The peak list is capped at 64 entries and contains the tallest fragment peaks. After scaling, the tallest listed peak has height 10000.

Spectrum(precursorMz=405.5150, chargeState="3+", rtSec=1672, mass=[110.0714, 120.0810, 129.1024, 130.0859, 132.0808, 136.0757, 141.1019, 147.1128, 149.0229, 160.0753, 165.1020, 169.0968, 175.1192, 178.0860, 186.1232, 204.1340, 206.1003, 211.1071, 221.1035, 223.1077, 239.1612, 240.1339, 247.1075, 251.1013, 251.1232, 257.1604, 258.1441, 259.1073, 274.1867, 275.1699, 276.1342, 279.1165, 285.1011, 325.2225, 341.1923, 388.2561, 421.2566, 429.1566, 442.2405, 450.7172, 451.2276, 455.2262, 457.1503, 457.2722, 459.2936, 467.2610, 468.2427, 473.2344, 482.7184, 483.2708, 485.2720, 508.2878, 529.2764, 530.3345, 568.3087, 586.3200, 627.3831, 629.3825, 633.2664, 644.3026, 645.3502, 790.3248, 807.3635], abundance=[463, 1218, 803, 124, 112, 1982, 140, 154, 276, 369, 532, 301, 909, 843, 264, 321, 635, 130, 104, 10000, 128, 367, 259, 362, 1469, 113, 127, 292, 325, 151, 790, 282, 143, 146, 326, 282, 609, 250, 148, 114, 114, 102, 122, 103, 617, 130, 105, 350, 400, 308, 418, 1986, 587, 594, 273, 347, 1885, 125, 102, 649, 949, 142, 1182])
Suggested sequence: SYGDM[Oxidation]HSFVR
Match confidence: firm, 98%
Modifications: oxidation on M5
Chemical formula: C52H75N15O17S
Calculated monoisotopic mass: 1213.5186 Da
Error: +3.8 ppm
Matched intensity: 52%
Bonds covered: 6 of 9
From protein: Tribbles homolog 2 (TRIB2, Q92519)
Species: Homo sapiens
Order not shown by the fragments: S1-Y2, G3-M5
Peak labels: 110.0714 (immonium H), 120.0810 (immonium F), 136.0757 (immonium Y), 175.1192 (y1), 223.1077 (a2), 251.1013 (b2), 257.1604 (y2-NH3), 274.1867 (y2), 285.1011 (internal M[Oxidation]H), 421.2566 (y3), 450.7172 (y8-CH4SO^2+), 457.1503 (internal GDM[Oxidation]H), 482.7184 (y8^2+), 508.2878 (y4), 645.3502 (y5)

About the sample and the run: The sample is from Homo sapiens. Peptides were produced with trypsin as the protease. Fragmented using HCD.